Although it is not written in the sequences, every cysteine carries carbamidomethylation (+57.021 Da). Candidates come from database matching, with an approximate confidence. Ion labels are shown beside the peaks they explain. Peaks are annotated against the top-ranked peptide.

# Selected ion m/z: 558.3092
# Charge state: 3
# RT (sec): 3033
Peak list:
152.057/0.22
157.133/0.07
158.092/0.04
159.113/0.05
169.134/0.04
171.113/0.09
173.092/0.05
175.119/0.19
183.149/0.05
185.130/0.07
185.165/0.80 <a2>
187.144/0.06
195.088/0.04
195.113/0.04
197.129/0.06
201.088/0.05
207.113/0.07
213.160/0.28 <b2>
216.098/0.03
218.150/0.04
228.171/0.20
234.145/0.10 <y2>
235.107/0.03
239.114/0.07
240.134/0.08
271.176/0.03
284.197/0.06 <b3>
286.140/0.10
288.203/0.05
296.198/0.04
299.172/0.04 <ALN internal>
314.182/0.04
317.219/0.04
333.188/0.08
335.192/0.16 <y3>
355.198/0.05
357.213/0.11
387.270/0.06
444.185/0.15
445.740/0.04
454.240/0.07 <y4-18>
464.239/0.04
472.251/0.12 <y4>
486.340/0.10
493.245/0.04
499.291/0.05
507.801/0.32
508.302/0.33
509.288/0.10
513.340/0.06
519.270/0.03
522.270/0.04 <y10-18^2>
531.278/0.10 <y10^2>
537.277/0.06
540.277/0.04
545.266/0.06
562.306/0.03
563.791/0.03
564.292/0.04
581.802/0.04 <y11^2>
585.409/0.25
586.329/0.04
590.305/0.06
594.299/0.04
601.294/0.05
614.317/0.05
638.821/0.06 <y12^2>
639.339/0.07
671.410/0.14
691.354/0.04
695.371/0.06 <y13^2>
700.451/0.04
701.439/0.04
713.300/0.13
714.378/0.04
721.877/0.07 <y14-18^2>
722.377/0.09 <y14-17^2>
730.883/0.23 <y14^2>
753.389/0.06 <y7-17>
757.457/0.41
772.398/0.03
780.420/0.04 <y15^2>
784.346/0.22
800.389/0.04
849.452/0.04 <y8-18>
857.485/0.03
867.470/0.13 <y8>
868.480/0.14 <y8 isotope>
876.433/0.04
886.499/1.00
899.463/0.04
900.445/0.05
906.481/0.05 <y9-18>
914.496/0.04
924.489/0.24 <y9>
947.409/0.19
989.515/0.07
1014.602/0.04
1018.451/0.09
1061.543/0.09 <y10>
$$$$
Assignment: LVALNTHGPGQIHTSK 99%
Mods: none
Calculated monoisotopic mass: 1671.9057 Da
Mass error: +0.1 ppm
Bond coverage: 11 of 15
Protein: TRAP dicarboxylate transporter, DctP subunit (SPO1454, Q5LTG0)
Location: 155-170
Organism: Ruegeria pomeroyi
Residues whose order the peaks leave open: P9-I12, S15-K16
Probable co-eluting peptide: TIENRDAVLNPDGTR (3+), giving 175.12 is y1 | 333.19 is y3 | 545.27 is y5 | 772.40 is y7 | 800.39 is b7 | 899.46 is b8

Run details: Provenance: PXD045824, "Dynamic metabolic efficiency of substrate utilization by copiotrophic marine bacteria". Species listed for the study: Alteromonas macleodii and Ruegeria pomeroyi DSS-3. Sample details: strain: DSS-3; material: cells; medium: glucose + acetate. For digestion, trypsin was used. The instrument was Orbitrap Fusion.